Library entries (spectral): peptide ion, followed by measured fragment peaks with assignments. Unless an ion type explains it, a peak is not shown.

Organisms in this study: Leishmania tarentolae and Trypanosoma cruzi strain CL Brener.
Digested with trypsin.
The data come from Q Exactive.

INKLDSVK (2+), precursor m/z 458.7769
mz=72.082 | int=9 | assignment=immonium V
mz=84.082 | int=12 | assignment=immonium K-17
mz=86.097 | int=100 | assignment=immonium L/I
mz=129.103 | int=31 | assignment=y1-18
mz=130.087 | int=9 | assignment=y1-17
mz=147.113 | int=16 | assignment=y1
mz=200.140 | int=3 | assignment=a2
mz=211.107 | int=4 | assignment=b2-17
mz=228.135 | int=5 | assignment=b2
mz=333.214 | int=3 | assignment=y3
mz=393.724 | int=3 | assignment=y7-17^2
mz=402.236 | int=24 | assignment=y7^2
mz=448.244 | int=4 | assignment=y4
mz=450.265 | int=9 | assignment=precursor-17^2
mz=561.329 | int=14 | assignment=y5
mz=689.424 | int=9 | assignment=y6
mz=803.463 | int=4 | assignment=y7
How sure: high, 99%